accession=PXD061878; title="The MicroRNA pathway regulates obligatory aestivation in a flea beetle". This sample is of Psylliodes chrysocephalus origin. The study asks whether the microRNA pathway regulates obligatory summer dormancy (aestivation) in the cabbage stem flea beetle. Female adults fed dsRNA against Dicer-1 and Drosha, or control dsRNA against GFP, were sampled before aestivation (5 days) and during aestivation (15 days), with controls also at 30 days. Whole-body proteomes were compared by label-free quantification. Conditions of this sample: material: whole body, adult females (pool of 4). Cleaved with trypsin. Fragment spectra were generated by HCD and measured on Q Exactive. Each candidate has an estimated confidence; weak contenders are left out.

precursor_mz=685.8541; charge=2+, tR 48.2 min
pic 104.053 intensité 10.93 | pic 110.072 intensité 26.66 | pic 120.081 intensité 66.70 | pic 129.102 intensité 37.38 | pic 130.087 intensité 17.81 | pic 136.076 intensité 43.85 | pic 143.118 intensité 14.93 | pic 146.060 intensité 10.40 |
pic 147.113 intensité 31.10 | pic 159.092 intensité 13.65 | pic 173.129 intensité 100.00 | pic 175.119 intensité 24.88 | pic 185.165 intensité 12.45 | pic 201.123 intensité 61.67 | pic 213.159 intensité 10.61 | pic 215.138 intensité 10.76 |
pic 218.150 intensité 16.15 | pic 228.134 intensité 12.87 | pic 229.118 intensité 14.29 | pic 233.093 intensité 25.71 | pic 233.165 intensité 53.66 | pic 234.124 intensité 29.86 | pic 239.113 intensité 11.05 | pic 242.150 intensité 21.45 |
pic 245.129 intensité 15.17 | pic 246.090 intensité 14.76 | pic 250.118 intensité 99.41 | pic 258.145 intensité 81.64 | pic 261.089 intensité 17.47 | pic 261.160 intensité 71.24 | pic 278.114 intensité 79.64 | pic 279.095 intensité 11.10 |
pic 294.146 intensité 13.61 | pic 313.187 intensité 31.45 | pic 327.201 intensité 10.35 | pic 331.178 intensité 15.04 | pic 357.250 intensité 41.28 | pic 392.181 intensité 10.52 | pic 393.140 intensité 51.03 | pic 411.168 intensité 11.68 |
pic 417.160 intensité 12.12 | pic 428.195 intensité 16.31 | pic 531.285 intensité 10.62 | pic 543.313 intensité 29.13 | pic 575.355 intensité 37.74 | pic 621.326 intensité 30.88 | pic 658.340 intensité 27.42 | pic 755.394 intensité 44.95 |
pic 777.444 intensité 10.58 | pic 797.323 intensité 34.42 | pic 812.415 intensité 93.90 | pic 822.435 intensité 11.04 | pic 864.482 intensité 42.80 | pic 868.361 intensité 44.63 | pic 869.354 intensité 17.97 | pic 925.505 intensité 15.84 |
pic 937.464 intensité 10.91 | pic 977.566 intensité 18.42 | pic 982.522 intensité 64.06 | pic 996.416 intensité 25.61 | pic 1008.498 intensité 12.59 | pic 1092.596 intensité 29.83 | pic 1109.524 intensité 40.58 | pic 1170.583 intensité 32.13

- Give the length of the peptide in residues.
  14 amino acid residues.

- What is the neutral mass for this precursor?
  A neutral mass of 1369.694 Da follows from (m/z − 1.00728) × 2.

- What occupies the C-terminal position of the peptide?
  It is lysine (K).

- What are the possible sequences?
  SLGMGLGPN(deam)GEPLK
Probability: 0.98
Alternatives: none in contention

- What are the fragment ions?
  {"147.113": "y1", "357.250": "y3", "543.313": "y5", "658.340": "y6", "755.394": "y7", "812.415": "y8", "925.505": "y9", "982.522": "y10", "1170.583": "y12", "201.123": "b2", "258.145": "b3", "129.102": "y1-18", "130.087": "y1-17", "428.195": "b5-18", "173.129": "a2", "228.134": "internal GLG", "246.090": "internal GMG", "104.053": "M immonium"}

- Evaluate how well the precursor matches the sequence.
  The deviation from the calculated m/z of 685.8529 is +1.8 ppm.